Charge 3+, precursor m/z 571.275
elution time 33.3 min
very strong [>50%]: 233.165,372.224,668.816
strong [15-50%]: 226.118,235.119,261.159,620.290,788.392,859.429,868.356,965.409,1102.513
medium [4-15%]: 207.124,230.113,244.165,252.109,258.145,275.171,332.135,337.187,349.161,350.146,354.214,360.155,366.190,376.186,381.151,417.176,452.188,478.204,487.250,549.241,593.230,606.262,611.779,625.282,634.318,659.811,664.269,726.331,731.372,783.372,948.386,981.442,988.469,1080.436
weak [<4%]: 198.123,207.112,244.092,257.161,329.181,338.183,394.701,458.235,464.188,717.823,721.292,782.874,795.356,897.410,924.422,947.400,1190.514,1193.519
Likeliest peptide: FIDPHNEAGPFDPQK, 99%
Calculated monoisotopic mass: 1710.8002 Da
Bond coverage: 13 of 14
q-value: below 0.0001
Species: Chaetomium thermophilum
Observed mass: 1710.803 Da
Residues whose order the peaks leave open: Q14-K15
Fragment ions: y2 +QK = 275.171, y3 +P = 372.224, y4 +D = 487.250, y5 +F = 634.318, y6 +P = 731.372, y6^2+ = 366.190, y7 +G = 788.392, y7^2+ = 394.701, y8 +A = 859.429, y9 +E = 988.469, y10 +N = 1102.513, y11^2+ +H = 620.290, y12^2+ +P = 668.816, y13^2+ +D = 726.331, y14^2+ +I = 782.874, b2 +FI = 261.159, b3 +D = 376.186, b8 = 924.422, b9 +G = 981.442, y2-18 = 257.161, y2-17 = 258.145, y3-18 = 354.214, y11-17^2+ = 611.779, y12-18^2+ = 659.811, y13-17^2+ = 717.823, a2 = 233.165, PQ-28 internal = 198.123, PH-28 internal = 207.124, PQ internal = 226.118, PH internal = 235.119, NE internal = 244.092, HN internal = 252.109, PHN internal = 349.161, DPH internal = 350.146, PFD internal = 360.155, HNE internal = 381.151, GPFD internal = 417.176, HNEA internal = 452.188, DPHN internal = 464.188, PHNE internal = 478.204, PHNEA internal = 549.241, PHNEAG internal = 606.262, y14^2+ M+1 = 783.372

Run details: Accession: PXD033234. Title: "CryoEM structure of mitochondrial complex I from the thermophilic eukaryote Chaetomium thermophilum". The specimen is from Thermochaetoides thermophila. Sample details: material: purified mitochondrial complex I. The proteins underwent trypsin digestion. Tandem mass spectra were obtained on Orbitrap Fusion Lumos by means of HCD fragmentation.